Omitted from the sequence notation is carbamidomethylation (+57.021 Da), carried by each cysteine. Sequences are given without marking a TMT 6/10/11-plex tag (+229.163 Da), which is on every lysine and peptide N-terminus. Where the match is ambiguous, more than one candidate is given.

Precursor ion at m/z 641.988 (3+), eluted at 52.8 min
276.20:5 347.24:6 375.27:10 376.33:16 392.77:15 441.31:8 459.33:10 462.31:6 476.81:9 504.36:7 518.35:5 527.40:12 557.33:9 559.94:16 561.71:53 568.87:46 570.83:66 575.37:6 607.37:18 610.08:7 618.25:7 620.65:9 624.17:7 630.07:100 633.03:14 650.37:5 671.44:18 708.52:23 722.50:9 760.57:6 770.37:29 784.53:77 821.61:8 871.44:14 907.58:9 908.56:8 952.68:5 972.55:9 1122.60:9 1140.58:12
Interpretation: TQPDLPATTYDSETR, 0.99
Formula: C79[13C]4H131N20[15N]O31
Calculated monoisotopic mass: 1922.9424 Da
Share of listed intensity explained: 53%
Cleavages seen: 9 of 14
Protein: E3 ubiquitin-protein ligase RFWD3 (RFWD3, Q6PCD5)
Species: Homo sapiens
Precursor neutral mass: 1922.942 Da
Fragment matches:
  784.53 b5
  570.83 y10++
  568.87 b9-H2O++
  770.37 y6
  671.44 b4
  607.37 y5
  392.77 b5++
  871.44 y7
  527.40 b8++
  1140.58 y10
  459.33 b2
  476.81 b7++
  1122.60 y10-H2O
  972.55 y8
  441.31 b2-H2O or b6++
  760.57 b12++
  952.68 b7
  276.20 y2
  518.35 b8-H2O++
  650.37 b10-H2O++

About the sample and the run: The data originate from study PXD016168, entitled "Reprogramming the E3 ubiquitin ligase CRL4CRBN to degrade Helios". Taxonomy: Homo sapiens. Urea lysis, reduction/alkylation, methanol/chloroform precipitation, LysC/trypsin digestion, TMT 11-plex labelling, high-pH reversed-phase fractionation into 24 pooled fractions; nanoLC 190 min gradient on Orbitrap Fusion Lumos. Enzyme used for proteolysis: trypsin. Fragmentation was carried out by CID, with Orbitrap Fusion Lumos as the instrument. Expect fragment mass errors of up to 0.5 m/z.